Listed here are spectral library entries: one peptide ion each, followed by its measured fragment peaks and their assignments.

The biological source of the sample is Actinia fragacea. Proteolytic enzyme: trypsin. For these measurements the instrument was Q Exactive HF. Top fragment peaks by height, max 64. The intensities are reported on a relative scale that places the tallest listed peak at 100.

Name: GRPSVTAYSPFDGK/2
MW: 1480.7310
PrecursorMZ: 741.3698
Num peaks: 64
101.071 9
110.071 14
112.087 12 imm. R-NH3
120.081 12 imm. F
129.102 51 y1-H2O
130.086 12 y1-NH3
136.075 34 imm. Y
147.113 30 y1
173.128 66 int VT-CO
175.118 26
186.123 13 y2-H2O
187.144 12
197.103 27 b2-NH3
201.123 34 int VT
204.134 100 y2
214.129 22 b2
215.139 9
246.155 12
253.129 10
272.159 14 int VTA
285.118 10
319.160 64 y3
360.154 27 int PFD
417.175 9 int PFDG
451.228 12 b9-H2O(2+)
514.238 14
545.270 12 y5-H2O
546.265 10
563.280 60 y5
598.328 8 b6
617.297 18
632.302 10 y6-H2O
650.312 30 y6
669.365 20 b7
677.289 28
695.320 9
717.389 12
732.302 41
732.376 26
732.868 15
773.384 9
774.389 17
804.432 23
813.376 13 y7
830.410 49
831.412 64
869.393 9
891.468 40 a9
901.449 19 b9-H2O
919.458 85 b9
977.475 14
978.485 35
1064.510 12
1065.505 29
1135.588 23 a11
1152.549 15
1163.586 30 b11
1208.562 8
1209.565 28
1268.613 20 y12
1278.610 83 b12
1325.545 10
1335.632 15 b13
1353.641 11
ID confidence: very high

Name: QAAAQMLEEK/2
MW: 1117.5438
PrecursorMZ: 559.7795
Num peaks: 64
101.071 29 a1
102.055 15 imm. E
110.071 20
115.087 12 int AA-CO
120.081 34
129.102 56 y1-H2O
130.065 18
130.086 28 y1-NH3
136.075 19
143.081 16 int AA
147.112 58 y1
154.097 24
155.081 43
158.096 9
159.091 32
170.059 16
172.108 37 a2
175.119 36
182.092 26 b2-H2O
183.076 20 b2-NH3
200.102 46 b2
226.118 18
230.113 9
230.128 16
240.134 10
253.129 14 b3-H2O
254.113 36 b3-NH3
258.123 9
258.144 40 y2-H2O
260.196 10
271.139 29 b3
276.155 45 y2
288.201 9
297.155 18
300.155 15
324.165 10 b4-H2O
325.149 24 b4-NH3
387.186 33 y3-H2O
405.197 30 y3
448.231 9
452.224 20 b5-H2O
453.206 22 b5-NH3
475.263 38
515.259 10
518.281 45 y4
550.772 100 prec-H2O(2+)
553.344 32
583.263 27 b6-H2O
584.248 13 b6-NH3
649.320 61 y5
696.350 16 b7-H2O
759.368 16 y6-H2O
760.351 44 y6-NH3
777.378 33 y6
791.343 18
825.390 27 b8-H2O
848.416 39 y7
852.466 17
862.380 53
919.451 62 y8
933.418 36
949.521 16
954.426 11 b9-H2O
990.491 16 y9
ID confidence: very high

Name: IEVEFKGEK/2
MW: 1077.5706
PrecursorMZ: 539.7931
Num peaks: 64
101.071 11
102.055 13 imm. E
104.053 10
110.071 25
120.081 15 imm. F
129.102 100 y1-H2O
130.086 27 y1-NH3
133.043 27
136.075 38
143.117 31
146.063 12
147.112 40 y1
150.065 10
157.133 12
166.113 22
167.092 25
171.112 15
173.128 10
174.058 11
175.118 51
178.062 27
186.123 10
195.087 99
201.123 17
204.134 11
210.755 13
215.138 64 a2
221.128 10
229.118 10
237.123 34
243.133 65 b2
246.155 11
249.159 11
266.124 56
275.170 11
276.170 15
288.148 10
289.096 9
331.219 9
333.175 16 y3
365.192 10 b6-NH3(2+)
395.196 14
411.234 14
428.261 18
434.166 21
461.270 11 y4
474.243 10 y8-H2O(2+)
494.202 9
521.774 23
602.788 24
603.299 18
608.338 24 y5
649.293 10
690.344 15
713.391 31
716.351 14
737.380 30 y6
789.388 12
797.290 25
812.458 31
836.448 66 y7
883.496 42
910.369 9
965.490 35 y8
ID confidence: very high

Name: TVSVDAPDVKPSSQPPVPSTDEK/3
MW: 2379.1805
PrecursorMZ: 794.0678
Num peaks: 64
101.071 6 imm. Q
129.102 16 y1-H2O
147.112 5 y1
159.112 13 int VS-CO
173.128 100 a2
183.112 4 b2-H2O
186.086 7
187.107 10 int VS
201.123 44 b2
213.086 10 int PD
228.134 31
248.160 4
258.144 8 y2-H2O
270.143 20 b3-H2O
276.155 12 y2
288.154 16 b3
294.180 5 int PPV
299.170 35
302.134 17 int SVD
312.154 17 int PDV
362.202 15
367.233 5
369.213 8 b4-H2O
373.170 6 y3-H2O
383.190 4 int VDAP
406.194 5
438.196 5
440.249 12 int PDVK
456.206 5
461.271 8
485.246 21 y9(2+)
498.219 7
528.276 6
530.206 5 int PSTDE
590.311 7
658.297 5 y6-H2O
676.312 58 y6
684.832 4 y13(2+)
693.351 5
694.338 8
718.372 11
748.882 8 y14(2+)
776.385 6
798.415 8 y15(2+)
817.439 13
839.424 18
872.432 16 y8
904.453 29 y17(2+)
910.453 5
939.972 14 y18(2+)
946.476 5
969.485 56 y9
997.487 14 y19(2+)
1060.530 10
1090.537 25 y21(2+)
1132.595 8
1158.525 5
1175.550 24
1211.586 7
1288.632 10
1359.669 9
1368.663 35 y13
1496.747 5 y14
1504.749 5
ID confidence: very high

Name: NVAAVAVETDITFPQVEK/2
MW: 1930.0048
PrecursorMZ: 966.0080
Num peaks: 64
129.102 10 y1-H2O
136.075 7
143.117 5 int VA-CO
147.112 9 y1
171.112 9 int VA
175.118 5
186.123 22 a2
214.118 41 b2
226.118 8 int PQ
226.154 9
229.118 6 int VE
242.149 11 int VAA
244.165 72
258.144 5 y2-H2O
270.180 5 int VAV
276.155 5 y2
285.155 48 b3
313.186 10 int AAVA
325.186 8 int PQV
326.170 5
332.127 8
339.165 5 b4-NH3
341.218 5 int VAAV
356.191 60 b4
359.191 5
375.222 9 y3
410.236 5
427.228 8
427.263 7 a5
438.233 7 b5-NH3
445.210 6
454.227 9 int PQVE
455.259 23 b5
461.199 5
481.275 4
498.301 5 a6
509.270 13 b6-NH3
526.296 24 b6
600.333 100 y5
625.364 8 b7
747.400 26 y6
784.394 5
812.388 7
848.448 19 y7
899.425 6
961.532 13 y8
1012.500 5
1013.426 8
1076.557 10 y9
1119.530 9
1177.605 23 y10
1186.590 15
1214.559 5
1256.585 8
1259.582 11
1288.640 5 y11-H2O
1306.649 35 y11
1372.659 5
1405.718 25 y12
1459.630 5
1476.753 40 y13
1575.825 13 y14
1646.858 8 y15
1687.756 18
ID confidence: very high